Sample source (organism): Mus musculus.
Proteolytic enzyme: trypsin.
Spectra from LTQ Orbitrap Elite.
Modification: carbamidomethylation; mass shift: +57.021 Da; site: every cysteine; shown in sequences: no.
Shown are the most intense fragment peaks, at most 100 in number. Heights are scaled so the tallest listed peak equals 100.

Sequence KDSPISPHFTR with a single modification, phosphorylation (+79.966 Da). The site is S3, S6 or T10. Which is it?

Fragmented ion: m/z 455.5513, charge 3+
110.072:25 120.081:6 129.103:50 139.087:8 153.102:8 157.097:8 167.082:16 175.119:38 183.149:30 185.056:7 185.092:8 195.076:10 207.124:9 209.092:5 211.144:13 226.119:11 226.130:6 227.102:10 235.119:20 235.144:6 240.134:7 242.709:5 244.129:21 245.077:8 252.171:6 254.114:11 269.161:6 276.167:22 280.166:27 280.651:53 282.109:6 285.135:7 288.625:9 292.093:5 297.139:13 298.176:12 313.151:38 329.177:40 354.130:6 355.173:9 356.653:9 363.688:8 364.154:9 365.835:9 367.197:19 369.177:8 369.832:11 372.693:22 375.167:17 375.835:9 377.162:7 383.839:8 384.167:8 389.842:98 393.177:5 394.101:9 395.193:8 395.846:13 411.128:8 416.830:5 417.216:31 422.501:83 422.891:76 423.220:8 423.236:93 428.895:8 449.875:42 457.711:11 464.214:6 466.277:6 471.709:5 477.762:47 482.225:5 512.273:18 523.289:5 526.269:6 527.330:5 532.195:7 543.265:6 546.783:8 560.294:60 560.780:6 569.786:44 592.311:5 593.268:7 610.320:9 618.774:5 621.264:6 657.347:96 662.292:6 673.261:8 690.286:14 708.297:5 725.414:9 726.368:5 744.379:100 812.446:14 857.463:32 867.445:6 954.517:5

y(8)++ at 477.762, y(6) at 744.379 and y(7) at 857.463 will fit S3 but will not fit S6. Evidence: y(3) at 423.236, y(5) at 657.347 and y(6) at 744.379. Fits S3. Does not fit T10. Modification site S3, peptide KDS[+79.9663]PISPHFTR.

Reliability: very strong
Ions assigned:
110.072: immonium H
120.081: immonium F
157.097: int(SP-CO)
167.082: int(SP-H2O)
175.119: y(1)
183.149: int(PI-CO)
185.092: int(SP)
207.124: int(PH-CO)
211.144: int(PI)
226.119: b(2)-H2O
227.102: b(2)-NH3
235.119: int(PH)
244.129: b(2)
276.167: y(2)
280.166: int(PIS-H2O)
280.651: y(4)++
285.135: int(HF)
298.176: int(PIS)
313.151: b(3)-H3PO4
329.177: y(5)++
363.688: y(6)-H2O++
372.693: y(6)++
394.101: b(3)-NH3
411.128: b(3)
422.891: prec-H3PO4+++
423.236: y(3)
449.875: prec-NH3+++
471.709: b(8)++
477.762: y(8)++
512.273: y(9)-H3PO4++
523.289: b(5)-H3PO4
543.265: y(4)-NH3
546.783: b(10)-H3PO4++
560.294: y(4)
569.786: y(10)-H3PO4++
593.268: a(5)
610.320: b(6)-H3PO4
618.774: y(10)++
621.264: b(5)
657.347: y(5)
690.286: b(6)-H2O
708.297: b(6)
726.368: y(6)-H2O
744.379: y(6)
857.463: y(7)
954.517: y(8)